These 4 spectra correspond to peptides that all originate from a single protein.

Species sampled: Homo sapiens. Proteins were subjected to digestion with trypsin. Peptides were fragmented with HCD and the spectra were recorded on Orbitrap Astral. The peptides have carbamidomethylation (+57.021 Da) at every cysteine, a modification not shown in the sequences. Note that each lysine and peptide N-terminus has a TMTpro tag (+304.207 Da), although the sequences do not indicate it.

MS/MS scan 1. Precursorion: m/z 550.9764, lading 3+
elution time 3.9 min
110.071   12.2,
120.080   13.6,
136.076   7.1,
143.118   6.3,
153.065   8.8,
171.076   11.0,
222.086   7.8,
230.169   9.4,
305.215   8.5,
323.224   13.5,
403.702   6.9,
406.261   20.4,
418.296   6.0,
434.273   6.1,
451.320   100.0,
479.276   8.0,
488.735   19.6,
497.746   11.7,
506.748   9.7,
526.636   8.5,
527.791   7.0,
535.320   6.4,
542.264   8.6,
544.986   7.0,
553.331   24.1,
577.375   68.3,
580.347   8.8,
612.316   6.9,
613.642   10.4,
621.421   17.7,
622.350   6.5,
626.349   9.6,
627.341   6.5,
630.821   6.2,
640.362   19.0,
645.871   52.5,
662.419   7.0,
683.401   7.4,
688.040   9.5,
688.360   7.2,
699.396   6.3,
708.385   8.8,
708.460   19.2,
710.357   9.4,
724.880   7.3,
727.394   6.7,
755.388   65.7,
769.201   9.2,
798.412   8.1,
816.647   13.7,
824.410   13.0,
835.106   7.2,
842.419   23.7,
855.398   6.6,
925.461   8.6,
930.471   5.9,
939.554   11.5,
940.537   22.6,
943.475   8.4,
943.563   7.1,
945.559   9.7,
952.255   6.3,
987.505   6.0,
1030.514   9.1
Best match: TFSDSTSAVK
How sure: 99%
Interpreted peaks:
120.08	imm(F)
305.22	whole tag
406.26	b1
451.32	y1
535.32	b2-H2O
553.33	b2
621.42	y3
622.35	b3-H2O
640.36	b3
708.46	y4
727.39	a4
755.39	b4
824.41	b5-H2O
842.42	b5
925.46	b6-H2O
943.48	b6
1030.51	b7

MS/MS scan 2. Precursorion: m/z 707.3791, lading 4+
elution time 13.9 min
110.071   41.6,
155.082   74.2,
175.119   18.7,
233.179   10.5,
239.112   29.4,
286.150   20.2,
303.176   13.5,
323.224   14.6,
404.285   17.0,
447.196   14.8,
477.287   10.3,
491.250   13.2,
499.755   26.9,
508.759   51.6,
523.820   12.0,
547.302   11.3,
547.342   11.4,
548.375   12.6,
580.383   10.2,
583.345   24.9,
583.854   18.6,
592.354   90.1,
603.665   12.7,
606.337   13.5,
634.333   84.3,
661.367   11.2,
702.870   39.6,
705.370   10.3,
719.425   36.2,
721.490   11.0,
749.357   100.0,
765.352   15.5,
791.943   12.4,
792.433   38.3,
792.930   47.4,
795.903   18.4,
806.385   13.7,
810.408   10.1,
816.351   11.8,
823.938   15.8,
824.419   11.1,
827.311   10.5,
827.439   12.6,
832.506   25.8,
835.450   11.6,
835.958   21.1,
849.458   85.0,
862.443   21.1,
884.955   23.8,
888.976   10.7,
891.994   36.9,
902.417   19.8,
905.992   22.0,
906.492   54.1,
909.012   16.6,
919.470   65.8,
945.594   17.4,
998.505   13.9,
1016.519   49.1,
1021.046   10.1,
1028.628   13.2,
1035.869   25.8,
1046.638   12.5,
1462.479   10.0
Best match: VDSILLTHIGDDNLPGIN[Deamidated]SMLQR
How sure: 99%
Interpreted peaks:
110.07	imm(H)
155.08	PG internal
175.12	y1
239.11	TH internal
286.15	y2-NH3
303.18	y2
404.29	b1
499.76	y9-H2O^2+
508.76	y9^2+
547.30	y4
583.35	b8-H2O^2+
592.35	b8^2+
606.34	b3
634.33	y5
702.87	precursor-H2O^4+
719.43	b4
749.36	y6
792.43	b12^2+
792.93	b12^2+ M+1
832.51	b5
849.46	b13^2+
862.44	y7
905.99	b14^2+
919.47	y8
945.59	b6
998.51	y9-H2O
1016.52	y9
1028.63	b7-H2O
1046.64	b7

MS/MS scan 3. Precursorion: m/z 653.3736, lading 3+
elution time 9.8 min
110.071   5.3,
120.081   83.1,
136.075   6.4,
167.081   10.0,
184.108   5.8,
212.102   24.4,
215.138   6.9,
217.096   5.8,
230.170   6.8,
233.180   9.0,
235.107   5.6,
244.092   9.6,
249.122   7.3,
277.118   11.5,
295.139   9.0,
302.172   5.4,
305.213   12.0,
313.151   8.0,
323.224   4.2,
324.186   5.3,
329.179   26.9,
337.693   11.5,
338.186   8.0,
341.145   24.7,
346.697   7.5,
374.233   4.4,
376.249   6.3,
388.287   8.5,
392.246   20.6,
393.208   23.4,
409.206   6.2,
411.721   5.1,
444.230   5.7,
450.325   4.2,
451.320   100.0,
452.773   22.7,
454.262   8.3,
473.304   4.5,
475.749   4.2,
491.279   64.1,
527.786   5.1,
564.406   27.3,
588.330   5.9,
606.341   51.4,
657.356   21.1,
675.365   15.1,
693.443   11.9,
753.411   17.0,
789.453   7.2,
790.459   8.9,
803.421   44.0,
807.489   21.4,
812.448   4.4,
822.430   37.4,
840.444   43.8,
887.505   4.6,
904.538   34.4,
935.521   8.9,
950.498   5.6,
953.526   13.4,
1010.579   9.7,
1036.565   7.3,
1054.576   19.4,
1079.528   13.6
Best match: SVN[Deamidated]FSLTPNEIK
How sure: 99%
Interpreted peaks:
120.08	imm(F)
184.11	PN-CO internal
212.10	PN internal
215.14	LT internal
217.10	FS-H2O internal
235.11	FS internal
244.09	NE internal
295.14	TPN-H2O internal
302.17	SLT internal
305.21	whole tag
313.15	TPN internal
341.15	PNE internal
392.25	b1
451.32	y1
452.77	y5^2+
473.30	b2-H2O
564.41	y2
588.33	b3-H2O
606.34	b3
693.44	y3
753.41	b4
790.46	y4-NH3
807.49	y4
812.45	a5
822.43	b5-H2O
840.44	b5
887.51	y5-NH3
904.54	y5
935.52	b6-H2O
953.53	b6
1036.57	b7-H2O
1054.58	b7

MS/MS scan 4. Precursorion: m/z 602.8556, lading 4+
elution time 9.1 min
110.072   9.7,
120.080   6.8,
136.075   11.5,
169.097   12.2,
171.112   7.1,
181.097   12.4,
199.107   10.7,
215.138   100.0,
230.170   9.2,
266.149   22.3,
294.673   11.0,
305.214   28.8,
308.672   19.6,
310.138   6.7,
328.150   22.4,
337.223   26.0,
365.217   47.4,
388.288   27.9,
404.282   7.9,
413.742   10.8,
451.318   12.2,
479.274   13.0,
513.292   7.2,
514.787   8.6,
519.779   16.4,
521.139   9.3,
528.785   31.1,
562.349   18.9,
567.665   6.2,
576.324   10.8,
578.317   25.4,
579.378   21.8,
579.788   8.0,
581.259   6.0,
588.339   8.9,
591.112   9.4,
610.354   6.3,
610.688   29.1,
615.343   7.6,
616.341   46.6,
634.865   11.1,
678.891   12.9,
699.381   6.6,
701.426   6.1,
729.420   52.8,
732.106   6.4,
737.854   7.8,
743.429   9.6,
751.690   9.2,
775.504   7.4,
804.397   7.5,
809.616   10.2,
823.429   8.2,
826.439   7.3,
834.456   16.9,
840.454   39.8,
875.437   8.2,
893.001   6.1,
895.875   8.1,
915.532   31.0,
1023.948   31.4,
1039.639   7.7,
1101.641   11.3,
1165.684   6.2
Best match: SSHLPTEVIEKPPAVPV
How sure: 99%
Interpreted peaks:
110.07	imm(H)
169.10	PA internal
171.11	AV internal
181.10	PT-H2O internal
199.11	PT internal
215.14	y2
266.15	PPA internal
305.21	whole tag
308.67	b3^2+
310.14	PTE-H2O internal
328.15	PTE internal
365.22	b4^2+
413.74	b5^2+
479.27	b2
519.78	b7-H2O^2+
528.79	b7^2+
562.35	y8-NH3^2+
578.32	b8^2+
588.34	a3
610.69	b11^3+
616.34	b3
634.87	b9^2+
699.38	b10^2+
701.43	a4
729.42	b4
732.11	b15^3+
915.53	b11^2+

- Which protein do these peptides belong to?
  Microtubule-associated protein 1B (MAP1B, P46821).